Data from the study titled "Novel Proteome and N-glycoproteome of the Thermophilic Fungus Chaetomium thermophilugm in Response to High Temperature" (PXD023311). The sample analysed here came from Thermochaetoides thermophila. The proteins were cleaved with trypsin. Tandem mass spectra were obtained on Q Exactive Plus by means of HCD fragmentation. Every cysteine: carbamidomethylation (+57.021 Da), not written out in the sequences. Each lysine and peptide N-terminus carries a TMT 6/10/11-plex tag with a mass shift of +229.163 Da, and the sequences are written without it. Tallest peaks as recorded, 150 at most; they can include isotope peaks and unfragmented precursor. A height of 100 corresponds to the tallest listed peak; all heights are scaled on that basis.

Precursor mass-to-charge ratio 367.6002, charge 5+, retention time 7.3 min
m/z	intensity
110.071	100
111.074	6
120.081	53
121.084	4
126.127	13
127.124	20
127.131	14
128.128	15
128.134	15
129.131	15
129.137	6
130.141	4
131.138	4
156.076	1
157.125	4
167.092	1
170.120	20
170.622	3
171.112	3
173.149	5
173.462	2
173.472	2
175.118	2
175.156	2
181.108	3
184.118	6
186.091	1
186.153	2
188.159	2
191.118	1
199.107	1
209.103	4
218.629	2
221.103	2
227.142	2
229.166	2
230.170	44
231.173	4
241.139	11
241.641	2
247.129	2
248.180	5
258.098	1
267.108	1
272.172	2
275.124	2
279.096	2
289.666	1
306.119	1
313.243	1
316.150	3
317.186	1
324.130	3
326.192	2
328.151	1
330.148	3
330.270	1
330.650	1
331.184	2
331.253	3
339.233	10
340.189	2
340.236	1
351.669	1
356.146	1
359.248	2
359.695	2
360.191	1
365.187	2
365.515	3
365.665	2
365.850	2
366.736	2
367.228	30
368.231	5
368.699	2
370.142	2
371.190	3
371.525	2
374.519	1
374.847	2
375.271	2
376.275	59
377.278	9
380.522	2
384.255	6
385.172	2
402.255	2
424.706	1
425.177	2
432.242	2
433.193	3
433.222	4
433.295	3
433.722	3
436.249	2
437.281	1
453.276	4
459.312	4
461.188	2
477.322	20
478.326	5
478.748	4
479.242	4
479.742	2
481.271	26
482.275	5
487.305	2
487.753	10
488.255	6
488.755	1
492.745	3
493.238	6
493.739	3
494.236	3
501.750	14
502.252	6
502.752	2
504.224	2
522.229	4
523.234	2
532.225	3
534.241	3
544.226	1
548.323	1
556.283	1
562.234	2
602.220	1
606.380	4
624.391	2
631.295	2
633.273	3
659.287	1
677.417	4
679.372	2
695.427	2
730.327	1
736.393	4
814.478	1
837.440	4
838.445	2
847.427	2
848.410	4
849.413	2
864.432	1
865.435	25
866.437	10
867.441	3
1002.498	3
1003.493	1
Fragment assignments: imm(H) at 110.07; imm(H) isotope at 111.07; imm(F) at 120.08; imm(F) isotope at 121.08; reporter ion at 126.13; reporter ion at 127.12; reporter ion at 127.13; reporter ion at 128.13; reporter ion at 128.13; reporter ion at 129.13; reporter ion at 129.14; reporter ion at 130.14; reporter ion at 131.14; internal PT-CO at 171.11; internal HA-CO at 181.11; b1 2+ at 184.12; internal PT at 199.11; internal HA at 209.10; whole tag at 230.17; whole tag isotope at 231.17; b2 2+ at 241.14; b2 2+ isotope at 241.64; internal HH-CO at 247.13; internal EH at 267.11; internal HH at 275.12; b3 2+ at 289.67; internal GEH-H2O at 306.12; internal GEH at 324.13; b4-H2O 2+ at 331.18; a1 at 339.23; b4 2+ at 340.19; a1 isotope at 340.24; y1-NH3 at 359.25; b5-H2O 2+ at 359.70; b5-NH3 2+ at 360.19; y1 at 376.28; y1 isotope at 377.28; b8 3+ at 380.52; internal PTGE at 385.17; b6-NH3 2+ at 424.71; internal TGEH at 425.18; b6 2+ at 433.22; b6 2+ isotope at 433.72; a2 at 453.28; y2-H2O at 459.31; internal GEHH at 461.19; y2 at 477.32; y2 isotope at 478.33; b2 at 481.27; b2 isotope at 482.28; b7-H2O 2+ at 492.75; b7-NH3 2+ at 493.24; b7-NH3 2+ isotope at 493.74; b7 2+ at 501.75; b7 2+ isotope at 502.25; b7 2+ 2nd isotope at 502.75; internal PTGEH at 522.23; internal PTGEH isotope at 523.23; y3-H2O at 606.38; y3 at 624.39; internal PTGEHH at 659.29; y4-H2O at 677.42; b4 at 679.37; y4 at 695.43; b5 at 736.39; y5-H2O at 814.48; a6 at 837.44; a6 isotope at 838.45; b6-H2O at 847.43; b6-NH3 at 848.41; b6-NH3 isotope at 849.41; b6 at 865.44; b6 isotope at 866.44; b6 2nd isotope at 867.44; b7 at 1002.50; b7 isotope at 1003.49
Best match: HNPTGEHHAFTK
Posterior probability: 99%
Mods: only the fixed ones
Calculated monoisotopic mass: 1832.9688 Da
Mass error: -2.3 ppm
Explained intensity: 75%
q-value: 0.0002
Protein's organism: Chaetomium thermophilum
Residues whose order the peaks leave open: none